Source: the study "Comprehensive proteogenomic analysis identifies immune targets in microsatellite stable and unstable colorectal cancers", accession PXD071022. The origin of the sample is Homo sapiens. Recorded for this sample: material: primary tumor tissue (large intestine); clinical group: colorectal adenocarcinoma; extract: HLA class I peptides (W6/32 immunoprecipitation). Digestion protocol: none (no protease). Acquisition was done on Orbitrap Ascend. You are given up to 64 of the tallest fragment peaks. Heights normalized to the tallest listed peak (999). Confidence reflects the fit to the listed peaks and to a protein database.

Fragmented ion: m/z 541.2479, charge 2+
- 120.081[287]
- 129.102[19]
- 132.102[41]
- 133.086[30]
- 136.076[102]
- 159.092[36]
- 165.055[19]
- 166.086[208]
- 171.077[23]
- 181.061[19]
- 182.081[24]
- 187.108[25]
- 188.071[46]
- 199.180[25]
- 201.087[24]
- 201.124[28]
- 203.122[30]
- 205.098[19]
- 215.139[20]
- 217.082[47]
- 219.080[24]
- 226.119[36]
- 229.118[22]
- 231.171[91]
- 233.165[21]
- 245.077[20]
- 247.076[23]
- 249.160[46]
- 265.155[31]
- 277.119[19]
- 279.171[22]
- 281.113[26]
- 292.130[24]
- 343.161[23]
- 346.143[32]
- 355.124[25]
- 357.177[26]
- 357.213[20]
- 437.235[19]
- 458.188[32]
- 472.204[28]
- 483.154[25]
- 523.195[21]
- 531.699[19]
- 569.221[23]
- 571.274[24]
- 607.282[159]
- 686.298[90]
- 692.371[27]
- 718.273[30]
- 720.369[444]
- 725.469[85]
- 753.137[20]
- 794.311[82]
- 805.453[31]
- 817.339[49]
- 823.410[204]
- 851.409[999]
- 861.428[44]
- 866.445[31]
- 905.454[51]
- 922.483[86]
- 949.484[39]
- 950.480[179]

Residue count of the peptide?
Its length is 9 residues.

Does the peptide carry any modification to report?
Nope.

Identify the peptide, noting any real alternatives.
VEQDVDMVF, probability 99%

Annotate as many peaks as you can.
immonium F (120.081); y(1) (166.086); a(2) (201.124); b(2) (229.118); y(2) (265.155); b(3) (357.177); b(4) (472.204); b(5) (571.274); b(6) (686.298); b(7) (817.339)